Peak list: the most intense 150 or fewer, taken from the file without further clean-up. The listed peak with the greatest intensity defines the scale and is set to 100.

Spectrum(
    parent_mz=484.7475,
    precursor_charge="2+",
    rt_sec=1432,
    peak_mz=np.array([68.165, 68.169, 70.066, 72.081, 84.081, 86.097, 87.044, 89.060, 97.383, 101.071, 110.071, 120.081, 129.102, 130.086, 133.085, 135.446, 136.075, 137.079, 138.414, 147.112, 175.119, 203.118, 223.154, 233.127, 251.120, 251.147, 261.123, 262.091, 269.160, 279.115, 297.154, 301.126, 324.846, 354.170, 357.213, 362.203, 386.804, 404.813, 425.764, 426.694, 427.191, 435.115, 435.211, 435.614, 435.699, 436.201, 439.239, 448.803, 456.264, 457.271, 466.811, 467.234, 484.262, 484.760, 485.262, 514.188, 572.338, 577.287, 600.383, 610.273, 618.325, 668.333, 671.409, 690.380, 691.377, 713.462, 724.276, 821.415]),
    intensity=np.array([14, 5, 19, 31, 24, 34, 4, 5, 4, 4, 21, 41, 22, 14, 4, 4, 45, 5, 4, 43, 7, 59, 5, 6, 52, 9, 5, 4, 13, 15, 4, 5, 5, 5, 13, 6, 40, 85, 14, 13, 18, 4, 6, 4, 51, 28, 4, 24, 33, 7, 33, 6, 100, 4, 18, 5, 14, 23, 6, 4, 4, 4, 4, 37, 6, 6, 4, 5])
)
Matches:
1) FMISQSQK	99%
Formula: C42H69N11O13S; Calculated monoisotopic mass: 967.4797 Da; Precursor mass error: +0.8 ppm; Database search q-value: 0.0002; From protein: Protein CFT1 (CFT1, Q06632); Location: 1097-1104; Order not fixed by the main ion series: S4-Q5, S6-Q7
Ion assignments:
m/z 84.081: immonium K-17
m/z 86.097: immonium L/I
m/z 101.071: immonium Q
m/z 120.081: immonium F
m/z 129.102: y1-18
m/z 130.086: y1-17
m/z 147.112: y1
m/z 251.120: a2
m/z 279.115: b2
m/z 362.203: y3
m/z 577.287: y5
m/z 690.380: y6
m/z 691.377: y6+i
m/z 821.415: y7

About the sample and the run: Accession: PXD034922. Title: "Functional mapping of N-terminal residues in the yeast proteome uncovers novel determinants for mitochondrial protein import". Material from Saccharomyces cerevisiae was analysed. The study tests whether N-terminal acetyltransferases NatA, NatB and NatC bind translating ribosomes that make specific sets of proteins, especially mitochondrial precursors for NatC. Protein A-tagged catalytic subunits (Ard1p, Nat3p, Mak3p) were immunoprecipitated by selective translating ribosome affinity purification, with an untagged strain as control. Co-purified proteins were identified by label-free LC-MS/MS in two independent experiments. Experimental condition: strain: BY4741; material: cells; genotype: ARD1-protein A tagged; treatment: bait Ard1p (NatA); extract: IgG affinity purification of translating ribosomes (sel-TRAP). Peptides were generated by digestion with trypsin. Tandem mass spectra were obtained on Q Exactive by means of HCD fragmentation.